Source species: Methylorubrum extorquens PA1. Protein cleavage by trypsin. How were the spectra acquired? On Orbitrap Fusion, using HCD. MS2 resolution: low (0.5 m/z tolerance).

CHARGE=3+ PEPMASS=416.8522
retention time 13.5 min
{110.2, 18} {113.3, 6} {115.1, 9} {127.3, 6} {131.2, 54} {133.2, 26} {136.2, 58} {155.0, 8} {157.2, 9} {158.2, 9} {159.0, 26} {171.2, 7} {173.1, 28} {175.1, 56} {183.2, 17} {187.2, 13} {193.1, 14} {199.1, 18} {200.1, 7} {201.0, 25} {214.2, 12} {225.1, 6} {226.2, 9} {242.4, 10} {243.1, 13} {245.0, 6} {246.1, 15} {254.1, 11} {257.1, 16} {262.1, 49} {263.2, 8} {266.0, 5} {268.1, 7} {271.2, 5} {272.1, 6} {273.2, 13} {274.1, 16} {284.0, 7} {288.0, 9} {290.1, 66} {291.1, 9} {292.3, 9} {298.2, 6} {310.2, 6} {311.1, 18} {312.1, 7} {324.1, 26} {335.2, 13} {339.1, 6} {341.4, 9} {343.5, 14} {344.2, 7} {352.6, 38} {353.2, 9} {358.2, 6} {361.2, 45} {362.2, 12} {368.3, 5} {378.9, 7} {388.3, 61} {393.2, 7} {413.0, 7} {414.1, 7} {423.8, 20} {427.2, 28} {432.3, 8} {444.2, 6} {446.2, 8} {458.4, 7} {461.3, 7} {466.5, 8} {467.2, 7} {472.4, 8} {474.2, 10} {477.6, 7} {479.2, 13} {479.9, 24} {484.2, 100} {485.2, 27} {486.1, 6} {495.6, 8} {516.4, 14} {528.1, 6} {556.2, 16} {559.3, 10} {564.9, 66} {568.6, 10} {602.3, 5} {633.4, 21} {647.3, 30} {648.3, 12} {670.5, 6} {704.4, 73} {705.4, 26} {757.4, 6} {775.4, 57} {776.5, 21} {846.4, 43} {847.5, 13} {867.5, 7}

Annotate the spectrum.
175.1 -> y1 +R, 290.1 -> y2 +D, 427.2 -> y3 +H, 214.2 -> y3^2, 484.2 -> y4 +G, 647.3 -> y5 +Y, 324.1 -> y5^2, 704.4 -> y6 +G, 352.6 -> y6^2, 775.4 -> y7 +A, 388.3 -> y7^2, 846.4 -> y8 +A, 423.8 -> y8^2, 568.6 -> y10^2 +C(cam)E, 274.1 -> b2 +LC(cam), 474.2 -> b4 +EA, 602.3 -> b6 +AG, 467.2 -> y4-NH3, 246.1 -> a2, 273.2 -> b5^2 or y2-NH3, 110.2 -> Imm-H, 136.2 -> Imm-Y, 485.2 -> y4 isotope, 648.3 -> y5 isotope, 705.4 -> y6 isotope, 776.5 -> y7 isotope, 847.5 -> y8 isotope

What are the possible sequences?
1) LC(cam)EAAGYGHDR, high, 99%

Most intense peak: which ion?
The peak at m/z 484.2 is assigned to y4, which represents the last 4 residues (GHDR), charge 1+.

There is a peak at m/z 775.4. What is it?
The peak at m/z 775.4 comes from y7, that is, the last 7 residues (AGYGHDR), charge 1+.

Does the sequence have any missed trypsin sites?
There are none.

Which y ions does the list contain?
y1, y2, y3, y4, y5, y6, y7, y8 and y10.